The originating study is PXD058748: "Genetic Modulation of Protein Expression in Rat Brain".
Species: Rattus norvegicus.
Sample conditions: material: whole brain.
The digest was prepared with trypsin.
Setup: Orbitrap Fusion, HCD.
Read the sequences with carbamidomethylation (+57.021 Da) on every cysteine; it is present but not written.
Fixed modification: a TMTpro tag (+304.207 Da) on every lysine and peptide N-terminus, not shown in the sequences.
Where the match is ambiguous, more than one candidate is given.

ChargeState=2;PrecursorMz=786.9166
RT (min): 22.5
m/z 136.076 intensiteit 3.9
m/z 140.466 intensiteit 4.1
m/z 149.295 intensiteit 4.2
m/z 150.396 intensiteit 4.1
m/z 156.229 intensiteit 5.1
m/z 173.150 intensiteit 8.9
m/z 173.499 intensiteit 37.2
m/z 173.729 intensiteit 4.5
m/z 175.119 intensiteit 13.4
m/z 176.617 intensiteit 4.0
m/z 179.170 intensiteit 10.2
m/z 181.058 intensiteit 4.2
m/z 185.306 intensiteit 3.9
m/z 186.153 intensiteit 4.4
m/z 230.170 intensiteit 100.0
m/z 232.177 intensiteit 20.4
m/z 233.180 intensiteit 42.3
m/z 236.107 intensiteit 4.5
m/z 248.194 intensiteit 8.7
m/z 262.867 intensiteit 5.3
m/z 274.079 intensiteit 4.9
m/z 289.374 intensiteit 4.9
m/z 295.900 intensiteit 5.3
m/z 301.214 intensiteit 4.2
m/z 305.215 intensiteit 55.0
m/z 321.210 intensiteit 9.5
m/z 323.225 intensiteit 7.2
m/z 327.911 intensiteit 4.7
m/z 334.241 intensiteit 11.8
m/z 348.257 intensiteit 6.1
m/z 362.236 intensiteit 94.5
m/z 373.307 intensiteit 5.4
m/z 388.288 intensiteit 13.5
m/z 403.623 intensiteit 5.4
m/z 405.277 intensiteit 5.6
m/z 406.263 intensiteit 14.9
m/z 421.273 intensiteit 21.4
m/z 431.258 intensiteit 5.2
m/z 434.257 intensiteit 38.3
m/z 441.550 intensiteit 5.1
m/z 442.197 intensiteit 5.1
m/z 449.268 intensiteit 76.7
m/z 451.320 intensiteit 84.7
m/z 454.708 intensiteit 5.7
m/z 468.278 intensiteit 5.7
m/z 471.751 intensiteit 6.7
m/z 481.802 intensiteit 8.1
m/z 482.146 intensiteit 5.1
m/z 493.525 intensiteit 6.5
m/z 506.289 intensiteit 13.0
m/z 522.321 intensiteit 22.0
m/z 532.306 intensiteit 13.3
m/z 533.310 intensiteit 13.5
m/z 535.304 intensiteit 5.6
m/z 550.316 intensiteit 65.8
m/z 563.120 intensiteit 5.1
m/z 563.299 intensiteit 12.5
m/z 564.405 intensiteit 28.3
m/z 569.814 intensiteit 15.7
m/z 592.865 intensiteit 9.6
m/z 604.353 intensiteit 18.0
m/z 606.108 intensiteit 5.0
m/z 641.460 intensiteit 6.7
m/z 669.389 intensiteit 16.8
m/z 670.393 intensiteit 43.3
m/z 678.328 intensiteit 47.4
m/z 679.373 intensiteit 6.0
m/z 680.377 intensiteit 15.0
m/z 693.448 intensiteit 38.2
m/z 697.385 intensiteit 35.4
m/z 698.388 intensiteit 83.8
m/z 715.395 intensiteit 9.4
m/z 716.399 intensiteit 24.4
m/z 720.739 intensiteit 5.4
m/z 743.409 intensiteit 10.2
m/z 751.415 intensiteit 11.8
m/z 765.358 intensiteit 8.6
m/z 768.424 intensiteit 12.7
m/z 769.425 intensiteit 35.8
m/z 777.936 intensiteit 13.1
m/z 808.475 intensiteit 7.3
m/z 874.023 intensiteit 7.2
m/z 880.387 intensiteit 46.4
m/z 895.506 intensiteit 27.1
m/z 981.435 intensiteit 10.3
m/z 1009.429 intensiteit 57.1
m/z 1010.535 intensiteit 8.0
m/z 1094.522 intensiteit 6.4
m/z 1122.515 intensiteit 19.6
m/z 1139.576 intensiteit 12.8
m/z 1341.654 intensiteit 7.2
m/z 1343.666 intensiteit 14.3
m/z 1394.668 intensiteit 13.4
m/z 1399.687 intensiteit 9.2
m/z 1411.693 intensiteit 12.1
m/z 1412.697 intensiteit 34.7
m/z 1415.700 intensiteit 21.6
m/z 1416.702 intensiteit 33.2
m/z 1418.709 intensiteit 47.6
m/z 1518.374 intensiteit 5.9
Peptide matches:
* EEDSDEIK [99%]
Modified residues: only the fixed ones
Formula: C54[13C]14H111N11[15N]4O26
Calculated monoisotopic mass: 1571.8176 Da
Precursor error: +0.7 ppm
Matched intensity: 28%
Cleavages seen: 7 of 7
Taxon: Rattus norvegicus
Measured neutral mass: 1571.819 Da
Assignments: y1 (451.320) | y2 (564.405) | y3 (693.448) | y4 (808.475) | y5 (895.506) | y6 (1010.535) | y7 (1139.576) | b1 (434.257) | b2 (563.299) | b3 (678.328) | b4 (765.358) | b5 (880.387) | b6 (1009.429) | b7 (1122.515) | a1 (406.263) | a2 (535.304) | a6 (981.435) | a7 (1094.522) | whole tag (305.215)